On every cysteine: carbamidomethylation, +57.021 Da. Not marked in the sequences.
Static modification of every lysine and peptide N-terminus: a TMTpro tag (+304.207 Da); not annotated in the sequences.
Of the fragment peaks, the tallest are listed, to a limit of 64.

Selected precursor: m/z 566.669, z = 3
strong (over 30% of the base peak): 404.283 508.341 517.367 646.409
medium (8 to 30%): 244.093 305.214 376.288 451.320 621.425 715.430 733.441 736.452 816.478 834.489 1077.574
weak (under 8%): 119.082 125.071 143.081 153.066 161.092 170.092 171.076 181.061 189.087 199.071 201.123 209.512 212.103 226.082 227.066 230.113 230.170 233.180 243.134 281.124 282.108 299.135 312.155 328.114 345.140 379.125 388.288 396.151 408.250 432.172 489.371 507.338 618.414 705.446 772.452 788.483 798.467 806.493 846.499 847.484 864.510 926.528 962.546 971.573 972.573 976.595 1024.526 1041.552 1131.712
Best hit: VIESTQDLGK (confident)
PTMs: only the fixed ones; Theoretical neutral mass: 1696.9856 Da; Share of listed intensity explained: 82%; Cleavages seen: 9 of 9; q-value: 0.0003; Measured neutral mass: 1696.985 Da
Fragment ions: 508.341 [y2] | 646.409 [b3] | 404.283 [b1] | 517.367 [b2] | 733.441 [b4] | 715.430 [b4-H2O] | 451.320 [y1] | 621.425 [y3] | 1077.574 [b7] | 736.452 [y4] | 816.478 [b5-H2O] | 244.093 [QD internal] | 376.288 [a1] | 834.489 [b5] | 305.214 [whole tag] | 345.140 [TQD internal] | 230.113 [TQ internal] | 171.076 [ST-H2O internal] | 618.414 [a3] | 846.499 [y5-H2O] | 189.087 [ST internal] | 705.446 [a4] | 432.172 [STQD internal] | 847.484 [y5-NH3] | 806.493 [a5] | 212.103 [TQ-H2O internal] | 489.371 [a2] | 161.092 [ST-CO internal] | 243.134 [IE internal] | 962.546 [b6] | 864.510 [y5]

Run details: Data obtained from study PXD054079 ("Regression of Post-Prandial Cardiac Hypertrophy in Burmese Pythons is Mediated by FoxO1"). The specimen is from Python bivittatus. Recorded for this sample: material: heart ventricle tissue; mixed: pooled feeding timepoints (TMT multiplex). The digesting enzyme was trypsin. Measured on Q Exactive HF-X. The software merged each recognised isotope cluster into one peak at charge 1.